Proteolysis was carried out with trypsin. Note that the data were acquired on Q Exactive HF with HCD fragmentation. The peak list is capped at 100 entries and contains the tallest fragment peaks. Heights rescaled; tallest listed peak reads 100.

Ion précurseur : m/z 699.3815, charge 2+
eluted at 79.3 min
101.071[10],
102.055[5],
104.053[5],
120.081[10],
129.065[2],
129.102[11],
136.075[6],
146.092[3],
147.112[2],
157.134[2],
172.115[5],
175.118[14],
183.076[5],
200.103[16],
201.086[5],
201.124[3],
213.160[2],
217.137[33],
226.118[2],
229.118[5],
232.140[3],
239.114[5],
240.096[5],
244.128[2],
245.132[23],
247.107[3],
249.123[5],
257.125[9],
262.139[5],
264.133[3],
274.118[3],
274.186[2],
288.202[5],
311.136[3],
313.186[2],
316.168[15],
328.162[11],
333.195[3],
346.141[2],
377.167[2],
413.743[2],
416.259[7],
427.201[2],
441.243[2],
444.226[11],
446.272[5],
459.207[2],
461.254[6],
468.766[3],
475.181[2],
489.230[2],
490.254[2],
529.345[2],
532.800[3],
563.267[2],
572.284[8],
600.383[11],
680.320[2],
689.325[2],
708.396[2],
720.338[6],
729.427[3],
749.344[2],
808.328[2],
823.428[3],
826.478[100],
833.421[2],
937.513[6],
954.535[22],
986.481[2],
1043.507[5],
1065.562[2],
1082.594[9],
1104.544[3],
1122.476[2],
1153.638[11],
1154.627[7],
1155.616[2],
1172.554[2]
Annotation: 826.478 is y7, 217.137 is a2, 245.132 is b2, 954.535 is y8, 200.103 is internal-AQ, 316.168 is b3, 175.118 is y1, 328.162 is internal-AQQ, 444.226 is b4, 1153.638 is y10, 600.383 is y5, 101.071 is Imm-Q, 257.125 is internal-QQ, 1082.594 is y9, 572.284 is b5, 416.259 is y3, 937.513 is y8-NH3, 102.055 is Imm-E, 104.053 is Imm-M, 201.086 is internal-EA, 183.076 is internal-EA-H2O, 288.202 is y2, 468.766 is y8-H2O(2+), 532.800 is y9-H2O(2+), 729.427 is y6, 226.118 is internal-QP, 441.243 is internal-LAQQ, 1065.562 is y9-NH3, 529.345 is y4, 413.743 is y7(2+), 313.186 is internal-LAQ, 427.201 is b4-NH3
Possible sequences:
1. MLAQQPEAIQLR (99%)
PTMs: none
Mass error: -0.9 ppm
Share of listed intensity explained: 70%
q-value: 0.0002
Neutral mass: 1396.748 Da